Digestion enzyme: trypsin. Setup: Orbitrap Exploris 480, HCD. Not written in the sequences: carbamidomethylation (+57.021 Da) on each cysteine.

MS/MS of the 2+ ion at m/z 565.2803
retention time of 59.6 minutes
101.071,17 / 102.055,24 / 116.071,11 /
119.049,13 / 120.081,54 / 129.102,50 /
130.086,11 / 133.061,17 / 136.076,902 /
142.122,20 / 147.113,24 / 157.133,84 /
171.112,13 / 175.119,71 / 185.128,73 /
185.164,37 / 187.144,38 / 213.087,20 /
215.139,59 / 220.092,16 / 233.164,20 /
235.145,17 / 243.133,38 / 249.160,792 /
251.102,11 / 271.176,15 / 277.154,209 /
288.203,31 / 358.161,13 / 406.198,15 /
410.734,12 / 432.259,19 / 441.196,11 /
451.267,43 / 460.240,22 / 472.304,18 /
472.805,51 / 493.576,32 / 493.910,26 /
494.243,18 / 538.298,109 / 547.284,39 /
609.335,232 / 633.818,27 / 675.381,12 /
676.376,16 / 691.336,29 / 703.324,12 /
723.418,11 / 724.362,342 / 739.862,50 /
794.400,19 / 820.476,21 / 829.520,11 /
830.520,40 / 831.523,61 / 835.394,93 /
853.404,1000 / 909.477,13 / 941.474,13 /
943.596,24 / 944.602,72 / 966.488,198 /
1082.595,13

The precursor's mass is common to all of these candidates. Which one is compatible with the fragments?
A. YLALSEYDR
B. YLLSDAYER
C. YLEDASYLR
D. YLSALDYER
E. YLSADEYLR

YLEDASYLR, choice C. b and y ions matched: 4 for A, 4 for B, 10 for C, 4 for D and 6 for E.

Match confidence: very likely
Labelled peaks: 102.055 is immonium E | 136.076 is immonium Y | 175.119 is y(1) | 215.139 is int. LE-28 | 243.133 is int. LE | 249.160 is a(2) | 251.102 is int. SY | 271.176 is y(2)-17 | 277.154 is b(2) | 288.203 is y(2) | 358.161 is int. LED | 406.198 is b(3) | 451.267 is y(3) | 538.298 is y(4) | 609.335 is y(5) | 724.362 is y(6) | 835.394 is y(7)-18 | 853.404 is y(7) | 966.488 is y(8)